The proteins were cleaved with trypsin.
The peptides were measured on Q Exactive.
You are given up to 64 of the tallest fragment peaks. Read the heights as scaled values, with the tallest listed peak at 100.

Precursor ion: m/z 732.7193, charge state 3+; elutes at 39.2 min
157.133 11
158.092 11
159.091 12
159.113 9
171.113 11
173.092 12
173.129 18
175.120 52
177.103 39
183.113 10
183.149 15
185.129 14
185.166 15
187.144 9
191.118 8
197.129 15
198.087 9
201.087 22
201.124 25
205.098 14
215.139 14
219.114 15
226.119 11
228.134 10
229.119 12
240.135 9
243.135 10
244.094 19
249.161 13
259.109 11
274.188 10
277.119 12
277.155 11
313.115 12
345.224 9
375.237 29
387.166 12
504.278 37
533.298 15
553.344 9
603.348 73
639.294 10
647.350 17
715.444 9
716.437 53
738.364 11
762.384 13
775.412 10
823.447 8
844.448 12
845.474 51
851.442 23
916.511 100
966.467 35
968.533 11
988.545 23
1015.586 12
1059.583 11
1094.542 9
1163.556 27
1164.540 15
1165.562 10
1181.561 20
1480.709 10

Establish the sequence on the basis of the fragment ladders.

Precursor record: m/z 732.7193 | charge 3+ | neutral mass 2195.136 Da.

y series (read from the C-terminus; start 19.018, water plus a proton):
y1 175.120: +156.102 = R
y2 274.188: +99.068 = V
y3 375.237: +101.049 = T
y4 504.278: +129.041 = E
y5 603.348: +99.070 = V
y6 716.437: +113.089 = L/I
y7 845.474: +129.037 = E
y8 916.511: +71.037 = A
y9 1015.586: +99.075 = V
How far from the last y ion to MH+? 1180.56 = a gap of unknown composition

Take a proton (1.007) as the start and read the b series from the N-terminus:
b2 205.098: +204.091 = a gap that fits F + G (order open)
b? 639.294: +434.196 = a gap of unknown composition
b? 738.364: +99.070 = V
b? 851.442: +113.078 = L/I
b? 966.467: +115.025 = D
b? 1094.542: +128.075 = Q
b? 1181.561: +87.019 = S
b? 1480.709: +299.148 = a gap that fits L/I + W (order open)

Reading, N- to C-terminus: [204.091 Da][434.196 Da]VLDQSVAELVETVR (unresolved stretches are given as masses). I and L are not distinguished.

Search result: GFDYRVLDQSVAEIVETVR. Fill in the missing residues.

The gap of 204.091 is GF, calculated 204.090.
The gap of 434.196 is DYR, calculated 434.191.
Peptide mass: 2195.122 Da (calculated).

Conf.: confident
Fragment ions: 158.09 is y1-NH3+ | 171.11 is int VA | 173.09 is int AE-CO | 173.13 is int TV-CO | 175.12 is y1+ | 177.10 is a2+ | 183.11 is int TV-H2O | 201.09 is int AE | 201.12 is int TV | 205.10 is b2+ | 215.14 is int EI-CO | 229.12 is int LD | 243.14 is int EI | 244.09 is int DQ | 274.19 is y2+ | 375.24 is y3+ | 504.28 is y4+ | 603.35 is y5+ | 639.29 is b5+ | 716.44 is y6+ | 738.36 is b6+ | 823.45 is a7+ | 845.47 is y7+ | 851.44 is b7+ | 916.51 is y8+ | 966.47 is b8+ | 1015.59 is y9+ | 1094.54 is b9+ | 1163.56 is b10-H2O+ | 1164.54 is b10-NH3+ | 1181.56 is b10+ | 1480.71 is b13+